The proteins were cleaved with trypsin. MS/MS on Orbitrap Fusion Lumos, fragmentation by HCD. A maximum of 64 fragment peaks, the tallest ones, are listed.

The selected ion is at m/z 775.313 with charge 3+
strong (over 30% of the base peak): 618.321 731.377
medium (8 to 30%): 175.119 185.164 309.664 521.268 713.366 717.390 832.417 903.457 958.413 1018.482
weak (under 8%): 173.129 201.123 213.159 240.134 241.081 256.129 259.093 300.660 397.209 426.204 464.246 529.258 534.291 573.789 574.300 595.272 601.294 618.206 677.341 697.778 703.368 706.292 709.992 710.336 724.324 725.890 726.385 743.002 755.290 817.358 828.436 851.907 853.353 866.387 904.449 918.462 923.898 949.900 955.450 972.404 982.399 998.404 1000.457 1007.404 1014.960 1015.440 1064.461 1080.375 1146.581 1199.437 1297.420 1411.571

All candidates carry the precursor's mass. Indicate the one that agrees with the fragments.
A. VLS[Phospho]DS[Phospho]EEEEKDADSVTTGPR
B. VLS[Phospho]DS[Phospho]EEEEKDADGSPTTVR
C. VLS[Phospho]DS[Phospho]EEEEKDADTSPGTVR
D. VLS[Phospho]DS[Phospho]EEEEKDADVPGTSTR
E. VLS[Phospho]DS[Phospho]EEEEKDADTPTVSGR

Answer D: VLS[Phospho]DS[Phospho]EEEEKDADVPGTSTR. For the b and y ions, the match counts are 8 for A, 8 for B, 8 for C, 12 for D and 8 for E.

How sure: secure
Annotation: 175.119 [y1 +R], 464.246 [y4 +TST], 521.268 [y5 +G], 618.321 [y6 +P], 309.664 [y6++], 717.390 [y7 +V], 832.417 [y8 +D], 903.457 [y9 +A], 1018.482 [y10 +D], 1146.581 [y11 +K], 573.789 [y11++], 213.159 [b2 +VL], 601.294 [y6-NH3], 300.660 [y6-H2O++], 866.387 [y16-H3PO4++], 923.898 [y17-H3PO4++], 1007.404 [y18-H3PO4++], 397.209 [b4-H3PO4], 1080.375 [b9-H3PO4], 697.778 [b12-H3PO4++], 755.290 [b13-H3PO4++], 853.353 [b15-H3PO4++], 185.164 [a2], 241.081 [int(EE-H2O)], 256.129 [int(PGT)], 259.093 [int(EE)]